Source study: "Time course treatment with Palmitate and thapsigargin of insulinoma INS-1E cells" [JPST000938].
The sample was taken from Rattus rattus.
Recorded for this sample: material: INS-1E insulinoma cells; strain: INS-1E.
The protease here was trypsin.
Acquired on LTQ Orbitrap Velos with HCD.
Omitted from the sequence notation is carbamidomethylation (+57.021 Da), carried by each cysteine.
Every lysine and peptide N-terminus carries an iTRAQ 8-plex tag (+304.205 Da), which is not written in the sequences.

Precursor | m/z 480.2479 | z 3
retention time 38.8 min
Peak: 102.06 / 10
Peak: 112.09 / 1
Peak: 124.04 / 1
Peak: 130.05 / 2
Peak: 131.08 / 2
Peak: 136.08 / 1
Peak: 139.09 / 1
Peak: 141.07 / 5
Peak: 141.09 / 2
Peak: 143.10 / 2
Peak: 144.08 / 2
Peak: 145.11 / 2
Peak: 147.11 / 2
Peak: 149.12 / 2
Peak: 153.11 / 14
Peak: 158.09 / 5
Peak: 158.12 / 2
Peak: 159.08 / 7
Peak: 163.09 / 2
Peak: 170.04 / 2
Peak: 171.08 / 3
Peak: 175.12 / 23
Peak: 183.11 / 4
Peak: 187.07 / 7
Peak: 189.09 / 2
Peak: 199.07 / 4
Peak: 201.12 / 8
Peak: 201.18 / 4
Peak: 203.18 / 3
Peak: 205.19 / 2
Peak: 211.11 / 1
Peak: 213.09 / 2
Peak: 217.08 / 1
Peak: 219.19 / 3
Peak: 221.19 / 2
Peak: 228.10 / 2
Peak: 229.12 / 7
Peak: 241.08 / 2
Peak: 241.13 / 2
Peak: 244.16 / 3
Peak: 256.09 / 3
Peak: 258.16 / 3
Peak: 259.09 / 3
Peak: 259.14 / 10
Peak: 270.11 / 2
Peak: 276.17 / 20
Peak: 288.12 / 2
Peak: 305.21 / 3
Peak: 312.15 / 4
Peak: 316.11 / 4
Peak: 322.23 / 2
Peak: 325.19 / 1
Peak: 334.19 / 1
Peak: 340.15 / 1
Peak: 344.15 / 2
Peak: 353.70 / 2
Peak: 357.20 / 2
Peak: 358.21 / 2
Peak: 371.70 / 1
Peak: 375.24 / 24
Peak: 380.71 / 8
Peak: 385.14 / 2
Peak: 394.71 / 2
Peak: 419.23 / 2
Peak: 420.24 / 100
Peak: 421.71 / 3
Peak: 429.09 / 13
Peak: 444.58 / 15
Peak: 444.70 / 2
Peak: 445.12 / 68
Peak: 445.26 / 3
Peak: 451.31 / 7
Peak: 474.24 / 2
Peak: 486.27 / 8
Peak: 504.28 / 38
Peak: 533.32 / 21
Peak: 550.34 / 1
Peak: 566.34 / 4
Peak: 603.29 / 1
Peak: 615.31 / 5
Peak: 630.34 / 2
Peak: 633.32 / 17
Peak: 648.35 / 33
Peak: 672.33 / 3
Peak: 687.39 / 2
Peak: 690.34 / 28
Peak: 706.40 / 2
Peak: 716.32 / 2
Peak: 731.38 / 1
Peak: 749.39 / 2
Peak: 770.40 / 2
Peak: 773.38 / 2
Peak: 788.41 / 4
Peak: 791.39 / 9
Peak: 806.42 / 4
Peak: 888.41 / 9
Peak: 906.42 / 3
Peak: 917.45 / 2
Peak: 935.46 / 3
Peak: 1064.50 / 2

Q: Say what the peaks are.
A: y1 (175.12), y2 (276.17), y3 (375.24), y4 (504.28), y5 (633.32), y6 (690.34), y7 (791.39), y8 (906.42), b1 (420.24), b2 (533.32), b3 (648.35), b4 (749.39), b5 (806.42), b6 (935.46), b7 (1064.50), y1-NH3 (158.09), y2-H2O (258.16), y2-NH3 (259.14), y3-NH3 (358.21), y4-H2O (486.27), y5-H2O (615.31), y6-H2O (672.33), y7-H2O (773.38), y8-H2O (888.41), y8-H2O++ (444.70), b3-H2O (630.34), b4-H2O (731.38), b5-H2O (788.41), b6-H2O (917.45), parent-H2O+++ (474.24), int. TG-CO (131.08), int. TG-H2O (141.07), int. TG (159.08), int. VT-H2O (183.11), int. GE (187.07), int. DT-CO (189.09), int. DT-H2O (199.07), int. VT (201.12), int. DT (217.08), int. LD (229.12), int. EE-H2O (241.08), int. EE (259.09), int. TGE-H2O (270.11), int. TGE (288.12), int. GEE (316.11), immonium E (102.06), immonium R-NH3 (112.09), tag ion (305.21)

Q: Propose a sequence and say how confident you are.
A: DLDTGEEVTR
Estimated probability: 0.99
Other possibilities: none close

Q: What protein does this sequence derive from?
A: Tubulin tyrosine ligase like 12 (Ttll12, D4A1Q9, Rattus norvegicus), residues 275 to 284.

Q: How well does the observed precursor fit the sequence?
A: Theoretical m/z = 480.2491, thus error = -2.5 ppm.

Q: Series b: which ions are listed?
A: b1, b2, b3, b4, b5, b6 and b7.